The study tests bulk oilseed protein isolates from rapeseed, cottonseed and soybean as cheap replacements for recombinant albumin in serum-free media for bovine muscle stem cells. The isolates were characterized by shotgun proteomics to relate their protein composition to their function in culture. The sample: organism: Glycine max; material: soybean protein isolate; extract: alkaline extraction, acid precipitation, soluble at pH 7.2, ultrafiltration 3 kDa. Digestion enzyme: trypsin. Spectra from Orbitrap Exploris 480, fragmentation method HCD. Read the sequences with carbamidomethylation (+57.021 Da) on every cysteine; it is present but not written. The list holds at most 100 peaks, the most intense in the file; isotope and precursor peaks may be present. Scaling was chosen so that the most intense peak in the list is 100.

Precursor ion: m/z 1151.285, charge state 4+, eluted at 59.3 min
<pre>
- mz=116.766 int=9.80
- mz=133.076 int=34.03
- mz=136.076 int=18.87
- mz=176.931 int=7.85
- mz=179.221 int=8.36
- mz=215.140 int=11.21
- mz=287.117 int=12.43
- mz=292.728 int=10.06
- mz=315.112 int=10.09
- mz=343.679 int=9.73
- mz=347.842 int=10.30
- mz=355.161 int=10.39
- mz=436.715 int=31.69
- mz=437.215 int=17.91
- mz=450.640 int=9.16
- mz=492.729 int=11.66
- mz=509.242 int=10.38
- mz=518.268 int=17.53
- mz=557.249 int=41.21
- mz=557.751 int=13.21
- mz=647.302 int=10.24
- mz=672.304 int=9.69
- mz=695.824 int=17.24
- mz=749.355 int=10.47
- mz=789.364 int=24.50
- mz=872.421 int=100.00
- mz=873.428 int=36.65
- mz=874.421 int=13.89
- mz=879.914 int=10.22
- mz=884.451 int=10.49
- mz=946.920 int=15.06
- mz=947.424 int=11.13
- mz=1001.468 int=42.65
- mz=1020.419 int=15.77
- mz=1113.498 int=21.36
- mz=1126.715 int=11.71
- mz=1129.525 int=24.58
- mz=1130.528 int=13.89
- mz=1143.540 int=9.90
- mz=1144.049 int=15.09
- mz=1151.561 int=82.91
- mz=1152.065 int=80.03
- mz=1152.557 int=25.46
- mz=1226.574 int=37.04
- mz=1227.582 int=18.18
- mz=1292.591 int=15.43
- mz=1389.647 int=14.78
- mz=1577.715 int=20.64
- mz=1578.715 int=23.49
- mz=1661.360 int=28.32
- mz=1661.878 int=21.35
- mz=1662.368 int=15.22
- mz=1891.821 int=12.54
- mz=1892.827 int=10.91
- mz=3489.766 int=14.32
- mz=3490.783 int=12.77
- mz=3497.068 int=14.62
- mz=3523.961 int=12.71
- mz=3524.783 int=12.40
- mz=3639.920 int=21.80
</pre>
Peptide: RPSYTN[-17.0265]GPQEIYIQQGNGIFGM[+15.9949]IFPGCPSTYQEPQESQQR - 20% or RPSYTNGPQ[-17.0265]EIYIQQGNGIFGM[+15.9949]IFPGCPSTYQEPQESQQR - 10%
The site of the modification is ambiguous.
Measured neutral mass: 4601.111 Da
Explained peaks under the best match:
872.42  y7
1001.47  y8
557.25  b10++
1226.57  b11
873.43  y7 isotope
436.72  y7++
1129.53  y9
789.36  y13++
1578.72  y13 isotope
1113.50  b10
1577.72  y13
136.08  imm Y
1227.58  b11 isotope
437.22  y7++ isotope
518.27  y4
1292.59  y10
1144.05  b21-H2O++ isotope
1389.65  b12
1130.53  y9 isotope
557.75  b10++ isotope
1891.82  y16
492.73  b9++
1892.83  y16 isotope
355.16  int(PQE)
647.30  y5
879.91  b15++
315.11  int(PGC)
1143.54  b21-H2O++